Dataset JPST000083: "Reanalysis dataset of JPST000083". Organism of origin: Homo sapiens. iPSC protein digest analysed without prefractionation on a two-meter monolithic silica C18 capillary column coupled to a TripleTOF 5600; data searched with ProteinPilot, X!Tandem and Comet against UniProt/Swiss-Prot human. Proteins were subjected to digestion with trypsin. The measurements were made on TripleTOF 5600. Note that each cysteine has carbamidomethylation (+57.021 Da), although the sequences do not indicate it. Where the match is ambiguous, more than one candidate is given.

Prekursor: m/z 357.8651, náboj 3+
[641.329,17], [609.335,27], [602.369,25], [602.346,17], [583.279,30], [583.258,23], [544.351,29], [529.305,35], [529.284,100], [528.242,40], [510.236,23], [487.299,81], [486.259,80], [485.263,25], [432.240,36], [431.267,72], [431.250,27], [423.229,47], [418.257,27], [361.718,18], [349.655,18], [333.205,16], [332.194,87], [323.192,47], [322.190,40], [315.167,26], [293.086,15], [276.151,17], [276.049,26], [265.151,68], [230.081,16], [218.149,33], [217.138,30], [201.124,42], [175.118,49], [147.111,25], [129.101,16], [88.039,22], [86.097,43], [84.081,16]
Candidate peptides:
1) QADVNLVNAK	99%
Mods: none
Calculated mass: 1070.5720 Da
Mass error: +1.3 ppm
Precursor neutral mass: 1070.573 Da
Fragment matches:
- 332.194: y3
- 431.267: y4
- 86.097: imm L/I
- 201.124: y2-NH3
- 528.242: b5
- 218.149: y2
- 544.351: y5
- 315.167: y3-NH3
- 147.111: y1
- 510.236: b5-H2O
- 88.039: imm D
- 641.329: b6
- 84.081: imm K-NH3
- 129.101: y1-H2O